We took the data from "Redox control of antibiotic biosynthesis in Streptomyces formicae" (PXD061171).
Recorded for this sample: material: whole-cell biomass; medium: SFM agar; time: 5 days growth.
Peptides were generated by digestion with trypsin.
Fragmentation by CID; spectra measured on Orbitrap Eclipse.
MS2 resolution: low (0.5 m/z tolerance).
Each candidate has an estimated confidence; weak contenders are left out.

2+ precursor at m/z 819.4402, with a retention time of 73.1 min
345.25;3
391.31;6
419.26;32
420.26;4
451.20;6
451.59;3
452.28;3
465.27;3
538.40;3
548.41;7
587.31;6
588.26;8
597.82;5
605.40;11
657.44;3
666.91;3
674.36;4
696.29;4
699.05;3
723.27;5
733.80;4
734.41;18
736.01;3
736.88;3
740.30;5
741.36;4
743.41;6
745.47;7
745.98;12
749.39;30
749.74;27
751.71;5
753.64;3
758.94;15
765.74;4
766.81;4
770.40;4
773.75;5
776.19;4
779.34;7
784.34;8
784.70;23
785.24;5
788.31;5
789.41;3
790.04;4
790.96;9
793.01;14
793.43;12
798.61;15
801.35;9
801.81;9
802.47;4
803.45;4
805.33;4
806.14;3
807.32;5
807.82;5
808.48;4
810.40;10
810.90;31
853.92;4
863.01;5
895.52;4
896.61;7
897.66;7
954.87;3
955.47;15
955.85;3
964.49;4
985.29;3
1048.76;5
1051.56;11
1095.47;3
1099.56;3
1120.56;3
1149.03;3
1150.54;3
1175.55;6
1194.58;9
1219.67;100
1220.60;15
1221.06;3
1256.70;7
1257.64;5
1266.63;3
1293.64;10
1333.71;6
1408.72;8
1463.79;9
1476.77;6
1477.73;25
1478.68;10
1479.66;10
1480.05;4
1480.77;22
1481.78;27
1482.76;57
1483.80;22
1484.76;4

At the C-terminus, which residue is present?
It is arginine (R).

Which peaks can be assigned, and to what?
345.25 y3, 391.31 a1, 419.26 b1, 420.26 b1 iso1, 587.31 b3, 674.36 b4, 793.43 a5, 803.45 b5-18, 810.40 precursor-18^2+, 1051.56 y9, 1095.47 b7, 1194.58 b8, 1219.67 y11, 1220.60 y11 iso1, 1293.64 b9, 1333.71 b10-17, 1463.79 b11

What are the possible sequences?
(+304.21)-NPASFC(+57.02)NVVGLR 99%

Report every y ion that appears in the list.
y3, y9 and y11.